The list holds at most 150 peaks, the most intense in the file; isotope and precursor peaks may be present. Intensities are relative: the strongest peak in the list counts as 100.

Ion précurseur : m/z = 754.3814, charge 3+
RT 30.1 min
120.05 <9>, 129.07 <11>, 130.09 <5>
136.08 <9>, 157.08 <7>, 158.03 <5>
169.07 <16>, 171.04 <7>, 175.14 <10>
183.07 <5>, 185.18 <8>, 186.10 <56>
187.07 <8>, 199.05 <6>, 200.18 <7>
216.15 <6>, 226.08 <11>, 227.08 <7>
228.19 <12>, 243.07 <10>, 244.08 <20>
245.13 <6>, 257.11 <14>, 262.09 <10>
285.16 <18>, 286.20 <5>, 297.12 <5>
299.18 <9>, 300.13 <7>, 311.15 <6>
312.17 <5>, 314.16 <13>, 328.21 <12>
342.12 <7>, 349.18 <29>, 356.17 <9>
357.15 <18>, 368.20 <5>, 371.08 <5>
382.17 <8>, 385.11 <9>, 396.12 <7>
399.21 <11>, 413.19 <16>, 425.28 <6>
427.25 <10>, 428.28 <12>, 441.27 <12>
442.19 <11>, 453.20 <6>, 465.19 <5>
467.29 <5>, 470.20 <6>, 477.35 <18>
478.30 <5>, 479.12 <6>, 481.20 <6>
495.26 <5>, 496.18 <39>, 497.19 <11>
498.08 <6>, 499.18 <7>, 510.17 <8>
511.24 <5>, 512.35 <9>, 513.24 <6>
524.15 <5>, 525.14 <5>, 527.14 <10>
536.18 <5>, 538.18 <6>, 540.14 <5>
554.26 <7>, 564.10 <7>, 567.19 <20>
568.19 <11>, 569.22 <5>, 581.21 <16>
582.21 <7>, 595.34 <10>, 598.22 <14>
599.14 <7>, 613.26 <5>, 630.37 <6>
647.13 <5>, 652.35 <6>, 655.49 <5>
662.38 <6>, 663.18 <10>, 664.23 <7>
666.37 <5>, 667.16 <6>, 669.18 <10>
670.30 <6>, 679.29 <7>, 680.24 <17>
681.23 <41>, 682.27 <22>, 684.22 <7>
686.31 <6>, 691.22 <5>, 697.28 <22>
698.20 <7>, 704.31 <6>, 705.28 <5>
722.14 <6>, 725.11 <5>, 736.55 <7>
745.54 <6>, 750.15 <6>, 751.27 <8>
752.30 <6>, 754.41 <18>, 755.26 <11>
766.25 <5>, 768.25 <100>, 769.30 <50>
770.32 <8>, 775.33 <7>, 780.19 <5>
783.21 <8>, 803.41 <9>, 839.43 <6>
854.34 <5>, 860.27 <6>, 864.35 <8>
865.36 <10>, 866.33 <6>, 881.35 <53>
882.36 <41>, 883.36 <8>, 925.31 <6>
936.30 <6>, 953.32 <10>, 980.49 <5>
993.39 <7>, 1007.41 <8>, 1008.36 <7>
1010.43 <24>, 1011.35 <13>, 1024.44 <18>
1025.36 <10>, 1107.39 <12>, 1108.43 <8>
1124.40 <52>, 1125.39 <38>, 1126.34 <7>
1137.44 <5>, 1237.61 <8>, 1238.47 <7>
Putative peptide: GQVNQAVGQAAINELSNAFSSR (confident)
Molecular formula: C94H153N31O34
Matched intensity: 52%
Organism: Drosophila melanogaster
Precursor neutral mass: 2260.122 Da
Residues whose order the peaks leave open: G1-Q2, G8-A10, S21-R22
Identified fragments:
* 120.05 = Imm-F
* 157.08 = y1-H2O
* 175.14 = y1 or y3 2+
* 186.10 = b2
* 244.08 = y2-H2O
* 257.11 = a3
* 262.09 = y2
* 285.16 = b3
* 349.18 = y3
* 399.21 = b4
* 441.27 = y8 2+
* 479.12 = y4-NH3
* 496.18 = y4
* 497.19 = y4 isotope
* 510.17 = b5-NH3
* 527.14 = b5
* 567.19 = y5
* 581.21 = b6-NH3
* 582.21 = b6-NH3 isotope
* 598.22 = b6
* 599.14 = b6 isotope
* 679.29 = b7-H2O
* 680.24 = b7-NH3
* 681.23 = y6
* 682.27 = y6 isotope
* 697.28 = b7
* 698.20 = b7 isotope
* 751.27 = y7-NH3
* 768.25 = y7
* 769.30 = y7 isotope
* 865.36 = b9-NH3
* 866.33 = b9-NH3 isotope
* 881.35 = y8
* 953.32 = b10
* 993.39 = y9-NH3
* 1010.43 = y9
* 1011.35 = y9 isotope
* 1024.44 = b11
* 1025.36 = b11 isotope
* 1107.39 = y10-NH3
* 1108.43 = y10-NH3 isotope
* 1124.40 = y10
* 1125.39 = y10 isotope
* 1137.44 = b12
* 1237.61 = y11
* 1238.47 = y11 isotope

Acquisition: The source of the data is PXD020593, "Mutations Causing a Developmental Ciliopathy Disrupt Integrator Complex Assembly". Species listed for the study: Drosophila melanogaster and Homo sapiens. Recorded for this sample: strain: S2. The protease used was trypsin. Instrument: Orbitrap Fusion. MS2 resolution: low (0.5 m/z tolerance).